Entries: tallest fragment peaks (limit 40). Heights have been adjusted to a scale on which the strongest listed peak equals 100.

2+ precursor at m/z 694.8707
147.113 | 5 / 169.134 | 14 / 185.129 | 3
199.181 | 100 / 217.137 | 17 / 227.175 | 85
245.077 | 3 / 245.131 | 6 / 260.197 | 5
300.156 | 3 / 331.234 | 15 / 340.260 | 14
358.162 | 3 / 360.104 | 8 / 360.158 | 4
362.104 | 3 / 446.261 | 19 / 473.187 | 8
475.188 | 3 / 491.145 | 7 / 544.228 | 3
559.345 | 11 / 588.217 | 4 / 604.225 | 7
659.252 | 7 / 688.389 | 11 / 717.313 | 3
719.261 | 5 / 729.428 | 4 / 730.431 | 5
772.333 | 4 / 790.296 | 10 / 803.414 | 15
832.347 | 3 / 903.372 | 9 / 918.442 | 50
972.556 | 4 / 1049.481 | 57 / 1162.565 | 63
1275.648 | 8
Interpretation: ILLMDDEIDALK
Est. probability: 99%
Modified residues: none | Chemical formula: C61H105N13O21S | Mass error: -0.0 ppm | Bonds covered: 11 of 11 | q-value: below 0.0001 | Protein match: Phosphate-specific transport system accessory protein PhoU (B9G79_13525, A0A1Z3NAQ3) | Species: Bdellovibrio bacteriovorus | Order not shown by the fragments: none
Peaks accounted for:
147.113 | 5 y1 / 169.134 | 14 unassigned / 185.129 | 3 AL internal
199.181 | 100 a2 / 217.137 | 17 LM-CO internal / 227.175 | 85 b2
245.077 | 3 DE internal / 245.131 | 6 LM internal / 260.197 | 5 y2
300.156 | 3 IDA internal / 331.234 | 15 y3 / 340.260 | 14 b3
358.162 | 3 DEI internal / 360.104 | 8 DDE internal / 360.158 | 4 LMD internal
362.104 | 3 MDD internal / 446.261 | 19 y4 / 473.187 | 8 DDEI internal
475.188 | 3 LMDD internal / 491.145 | 7 MDDE internal / 544.228 | 3 unassigned
559.345 | 11 y5 / 588.217 | 4 unassigned / 604.225 | 7 unassigned
659.252 | 7 unassigned / 688.389 | 11 y6 / 717.313 | 3 unassigned
719.261 | 5 unassigned / 729.428 | 4 unassigned / 730.431 | 5 unassigned
772.333 | 4 unassigned / 790.296 | 10 unassigned / 803.414 | 15 y7
832.347 | 3 unassigned / 903.372 | 9 unassigned / 918.442 | 50 y8
972.556 | 4 unassigned / 1049.481 | 57 y9 / 1162.565 | 63 y10
1275.648 | 8 y11

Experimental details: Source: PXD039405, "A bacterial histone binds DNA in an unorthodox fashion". Recorded for this sample: organism: Bdellovibrio bacteriovorus; material: cells; extract: whole cell extract; method: Q Exactive, HCD, 120 min gradient. The protease here was trypsin. Peptides were fragmented with HCD.